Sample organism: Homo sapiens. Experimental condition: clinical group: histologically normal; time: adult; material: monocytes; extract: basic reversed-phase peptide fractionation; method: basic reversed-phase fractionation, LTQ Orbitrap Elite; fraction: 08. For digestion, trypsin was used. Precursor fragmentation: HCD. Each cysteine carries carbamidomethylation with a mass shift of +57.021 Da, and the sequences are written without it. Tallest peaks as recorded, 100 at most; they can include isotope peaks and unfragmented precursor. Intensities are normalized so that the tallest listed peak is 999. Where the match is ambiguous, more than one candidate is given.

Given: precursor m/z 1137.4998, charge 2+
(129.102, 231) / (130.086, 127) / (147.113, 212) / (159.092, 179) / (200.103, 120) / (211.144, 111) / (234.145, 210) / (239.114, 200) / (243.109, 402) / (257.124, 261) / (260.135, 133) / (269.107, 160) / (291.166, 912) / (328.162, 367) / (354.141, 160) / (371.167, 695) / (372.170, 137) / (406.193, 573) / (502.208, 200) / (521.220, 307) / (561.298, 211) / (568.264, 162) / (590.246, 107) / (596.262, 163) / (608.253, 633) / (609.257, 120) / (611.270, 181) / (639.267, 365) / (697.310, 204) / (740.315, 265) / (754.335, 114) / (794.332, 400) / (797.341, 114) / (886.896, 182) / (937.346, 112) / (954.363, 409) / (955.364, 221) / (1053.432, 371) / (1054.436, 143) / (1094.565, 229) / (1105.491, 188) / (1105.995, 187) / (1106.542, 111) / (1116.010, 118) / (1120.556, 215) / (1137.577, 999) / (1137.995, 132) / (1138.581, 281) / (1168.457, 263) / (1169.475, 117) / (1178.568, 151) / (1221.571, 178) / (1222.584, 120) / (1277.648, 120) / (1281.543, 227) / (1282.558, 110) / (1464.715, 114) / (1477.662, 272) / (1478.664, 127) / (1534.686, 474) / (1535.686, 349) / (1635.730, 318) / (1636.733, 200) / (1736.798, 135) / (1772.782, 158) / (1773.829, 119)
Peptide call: [Carbamyl]-AQQMHTGPVLDVCWSDDGSK
Match confidence: 0.99
Mass error: +0.4 ppm
Share of listed intensity explained: 70%
Bond coverage: 17 of 19
From protein: mRNA export factor RAE1 (RAE1, P78406)
Stretches of unproven order: A1-Q2, P8-V9
Assignments: [(129.102, "y1-H2O"), (130.086, "y1-NH3"), (147.113, "y1"), (159.092, "imm(W)"), (234.145, "y2"), (239.114, "int HT"), (243.109, "b2"), (257.124, "int QQ"), (269.107, "int MH"), (291.166, "y3"), (354.141, "b3-NH3"), (371.167, "b3"), (372.170, "b3 isotope"), (406.193, "y4"), (502.208, "b4"), (521.220, "y5"), (590.246, "y6-H2O"), (608.253, "y6"), (609.257, "y6 isotope"), (611.270, "a5"), (639.267, "b5"), (740.315, "b6"), (794.332, "y7"), (797.341, "b7"), (886.896, "y16(2+)"), (954.363, "y8"), (955.364, "y8 isotope"), (1053.432, "y9"), (1054.436, "y9 isotope"), (1106.542, "b10"), (1168.457, "y10"), (1221.571, "b11"), (1222.584, "b11 isotope"), (1281.543, "y11"), (1477.662, "y13"), (1478.664, "y13 isotope"), (1534.686, "y14"), (1535.686, "y14 isotope"), (1635.730, "y15"), (1636.733, "y15 isotope"), (1772.782, "y16")]